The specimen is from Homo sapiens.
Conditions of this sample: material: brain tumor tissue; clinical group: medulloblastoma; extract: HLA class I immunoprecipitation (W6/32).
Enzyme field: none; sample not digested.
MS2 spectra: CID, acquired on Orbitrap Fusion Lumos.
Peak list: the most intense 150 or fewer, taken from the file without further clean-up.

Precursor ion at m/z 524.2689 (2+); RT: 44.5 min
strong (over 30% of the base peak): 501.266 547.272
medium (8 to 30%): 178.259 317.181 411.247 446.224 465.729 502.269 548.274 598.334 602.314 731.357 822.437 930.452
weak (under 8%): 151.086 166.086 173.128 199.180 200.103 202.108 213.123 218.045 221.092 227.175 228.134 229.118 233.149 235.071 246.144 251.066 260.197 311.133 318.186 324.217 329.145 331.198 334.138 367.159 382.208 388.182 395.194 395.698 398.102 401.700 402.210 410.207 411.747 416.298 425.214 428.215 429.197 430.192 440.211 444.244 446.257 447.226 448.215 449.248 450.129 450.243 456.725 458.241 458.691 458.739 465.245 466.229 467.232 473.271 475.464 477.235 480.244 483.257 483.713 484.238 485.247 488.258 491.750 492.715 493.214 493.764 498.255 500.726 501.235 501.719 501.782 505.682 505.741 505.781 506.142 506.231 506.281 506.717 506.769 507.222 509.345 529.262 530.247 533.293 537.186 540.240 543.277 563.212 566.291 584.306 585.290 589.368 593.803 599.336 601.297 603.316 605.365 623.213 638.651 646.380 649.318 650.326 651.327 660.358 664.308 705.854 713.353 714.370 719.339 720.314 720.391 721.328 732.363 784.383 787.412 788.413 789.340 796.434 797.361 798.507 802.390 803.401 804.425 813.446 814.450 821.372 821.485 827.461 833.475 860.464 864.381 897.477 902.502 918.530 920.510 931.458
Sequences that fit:
1. STAQITEAQV, 0.99
Modifications: none
Theoretical neutral mass: 1046.5244 Da
Error: -1.1 ppm
Intensity explained: 59%
Cleavages seen: 7 of 9
Protein match: Prion-like protein doppel (PRND, Q9UKY0)
Position in protein: 42-51
Organism: Homo sapiens
Observed mass: 1046.523 Da
Order not fixed by the main ion series: S1-A3
Annotation:
y(5): 547.272
b(5): 501.266
b(6): 602.314
y(4): 446.224
b(7): 731.357
b(9): 930.452
y(5) iso1: 548.274
b(5) iso1: 502.269
y(3): 317.181
y(6): 660.358
internal-TEAQ: 430.192
b(5)-NH3: 484.238
b(9) iso1: 931.458
b(4): 388.182
b(7) iso1: 732.363
b(6) iso1: 603.316
b(8): 802.390
internal-AQ: 200.103
b(5)-H2O: 483.257
y(4) iso1: 447.226
internal-EAQ: 329.145
b(8) iso1: 803.401
b(6)-H2O: 584.306
y(2): 246.144
y(2)-H2O: 228.134
y(2)-NH3: 229.118
y(7): 788.413
y(4)-NH3: 429.197
y(5)-H2O: 529.262
y(5)-NH3: 530.247
y(4)-H2O: 428.215
a(5): 473.271
b(6)-NH3: 585.290
b(8)-H2O: 784.383
y(3) iso1: 318.186
internal-EAQ-H2O: 311.133
Probable second peptide in the scan: KSIDFPLTK, 2+, precursor 524.80. Ions: b(4) 444.244, y(5) 605.365, y(6) 720.391, y(7) 833.475, b(8) 902.502, y(8) 920.510